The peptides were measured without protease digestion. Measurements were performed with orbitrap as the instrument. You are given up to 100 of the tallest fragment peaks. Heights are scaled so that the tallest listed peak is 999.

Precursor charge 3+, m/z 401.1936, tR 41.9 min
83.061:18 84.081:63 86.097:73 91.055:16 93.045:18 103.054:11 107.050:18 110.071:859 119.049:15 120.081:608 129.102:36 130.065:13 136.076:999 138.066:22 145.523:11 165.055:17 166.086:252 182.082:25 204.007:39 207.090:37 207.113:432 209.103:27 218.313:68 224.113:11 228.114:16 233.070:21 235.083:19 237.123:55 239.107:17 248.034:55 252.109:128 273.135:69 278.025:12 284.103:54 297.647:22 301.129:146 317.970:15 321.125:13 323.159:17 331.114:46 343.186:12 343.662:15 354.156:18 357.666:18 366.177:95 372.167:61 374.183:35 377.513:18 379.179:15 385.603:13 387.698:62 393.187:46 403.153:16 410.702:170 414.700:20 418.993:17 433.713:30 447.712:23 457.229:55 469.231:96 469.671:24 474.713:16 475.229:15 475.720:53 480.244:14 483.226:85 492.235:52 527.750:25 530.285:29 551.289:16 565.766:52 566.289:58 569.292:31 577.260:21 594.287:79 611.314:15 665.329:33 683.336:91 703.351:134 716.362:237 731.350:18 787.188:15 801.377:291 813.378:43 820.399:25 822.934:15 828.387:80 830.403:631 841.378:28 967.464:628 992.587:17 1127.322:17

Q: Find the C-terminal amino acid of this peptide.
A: F, phenylalanine.

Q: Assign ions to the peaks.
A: imm H 110.071, imm F 120.081, imm Y 136.076, y1 166.086, a2 207.113, HA internal 209.103, HN-CO internal 224.113, y2 237.123, HN internal 252.109, YH-CO internal 273.135, YH internal 301.129, y7^3 323.159, WR internal 343.186, b3-H2O 354.156, b3 372.167, y3 374.183, y8^3 377.513, b6^2 414.700, NWR internal 457.229, b7-NH3^2 474.713, y7-NH3^2 475.720, WRH internal 480.244, b7^2 483.226, y4 530.285, y8^2 565.766, HNWR internal 594.287, y5 716.362, y6-NH3 813.378, b6 828.387, y6 830.403, y7 967.464

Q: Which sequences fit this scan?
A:
1. AYHNWRHAF (0.99)